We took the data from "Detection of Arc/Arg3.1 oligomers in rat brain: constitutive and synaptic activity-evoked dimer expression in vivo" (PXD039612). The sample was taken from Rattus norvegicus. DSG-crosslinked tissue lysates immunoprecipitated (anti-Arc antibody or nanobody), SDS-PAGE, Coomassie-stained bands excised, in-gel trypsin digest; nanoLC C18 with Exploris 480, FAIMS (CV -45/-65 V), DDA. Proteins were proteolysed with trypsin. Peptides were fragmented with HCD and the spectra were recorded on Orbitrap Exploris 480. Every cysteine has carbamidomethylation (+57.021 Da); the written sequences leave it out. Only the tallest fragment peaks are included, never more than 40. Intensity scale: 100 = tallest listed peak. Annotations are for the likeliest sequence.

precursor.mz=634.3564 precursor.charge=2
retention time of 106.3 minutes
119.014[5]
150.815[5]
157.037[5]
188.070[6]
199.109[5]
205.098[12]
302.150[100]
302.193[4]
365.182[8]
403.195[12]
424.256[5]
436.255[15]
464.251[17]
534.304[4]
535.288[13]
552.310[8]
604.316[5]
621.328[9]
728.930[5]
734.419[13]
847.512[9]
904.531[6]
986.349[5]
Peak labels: 205.098: y1 +W, 302.150: y2 +P, 403.195: y3 +T, 552.310: b6, 365.182: b4-NH3, 464.251: b5-NH3, 534.304: b6-H2O, 535.288: b6-NH3, 621.328: b7-H2O, 734.419: b8-H2O, 847.512: b9-H2O, 199.109: internal-TP, 424.256: internal-PVGVA
Best candidate: QPVGVASIITPW
Reliability: strong
PTMs: none
Elemental formula: C60H94N14O16
Monoisotopic mass: 1266.6972 Da
Error: +0.8 ppm
Intensity explained: 77%
Backbone bonds with an ion: 4 of 11
Protein: Succinate-semialdehyde dehydrogenase, mitochondrial (Aldh5a1, P51650)
Taxon: Rattus norvegicus
Termini: one end was not made by the enzyme
Residues whose order the peaks leave open: Q1-A6, S7-I9